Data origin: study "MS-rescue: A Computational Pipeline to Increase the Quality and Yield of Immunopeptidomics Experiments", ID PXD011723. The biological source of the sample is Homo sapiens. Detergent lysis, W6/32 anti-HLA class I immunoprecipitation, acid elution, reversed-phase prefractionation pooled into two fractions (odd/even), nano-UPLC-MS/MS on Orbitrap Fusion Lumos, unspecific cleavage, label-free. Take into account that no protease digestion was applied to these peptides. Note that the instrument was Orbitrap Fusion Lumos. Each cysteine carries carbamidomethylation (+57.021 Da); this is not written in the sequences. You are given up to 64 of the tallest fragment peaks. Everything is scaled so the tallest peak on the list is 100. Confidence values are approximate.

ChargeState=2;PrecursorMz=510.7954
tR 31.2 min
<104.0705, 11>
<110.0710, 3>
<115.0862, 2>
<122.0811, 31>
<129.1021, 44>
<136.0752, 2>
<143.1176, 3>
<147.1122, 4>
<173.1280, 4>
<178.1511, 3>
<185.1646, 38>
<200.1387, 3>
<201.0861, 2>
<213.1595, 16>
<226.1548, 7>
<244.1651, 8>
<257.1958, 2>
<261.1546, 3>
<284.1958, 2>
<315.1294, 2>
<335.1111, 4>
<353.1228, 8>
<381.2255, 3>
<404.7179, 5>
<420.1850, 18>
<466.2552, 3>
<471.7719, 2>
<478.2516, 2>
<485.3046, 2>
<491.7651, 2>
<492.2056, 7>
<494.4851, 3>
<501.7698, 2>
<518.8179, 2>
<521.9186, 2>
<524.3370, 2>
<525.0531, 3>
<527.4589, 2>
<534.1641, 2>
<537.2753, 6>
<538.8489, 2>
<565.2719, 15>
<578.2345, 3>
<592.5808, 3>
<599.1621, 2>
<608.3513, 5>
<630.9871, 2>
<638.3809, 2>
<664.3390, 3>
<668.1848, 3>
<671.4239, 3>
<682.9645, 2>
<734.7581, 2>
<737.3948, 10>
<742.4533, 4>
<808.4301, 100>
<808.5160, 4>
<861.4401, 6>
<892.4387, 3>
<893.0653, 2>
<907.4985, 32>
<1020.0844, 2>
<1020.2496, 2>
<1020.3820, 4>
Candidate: IVAENLHPK (very high)
Modifications: none; Chemical formula: C46H77N13O13; Theoretical neutral mass: 1019.5764 Da; Matched intensity: 57%; Bond coverage: 7 of 8; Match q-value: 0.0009; From protein: Torsin-1B (TOR1B, O14657); Location: 121-129; Taxon: Homo sapiens
Fragment annotation:
- y1, 147.1122
- y2, 244.1651
- y3, 381.2255
- y5, 608.3513
- y6, 737.3948
- y7, 808.4301
- y7++, 404.7179
- y8, 907.4985
- b2, 213.1595
- b3, 284.1958
- y1-H2O, 129.1021
- y2-H2O, 226.1548
- a2, 185.1646
- internal AE, 201.0861
- internal AEN, 315.1294
- imm(H), 110.0710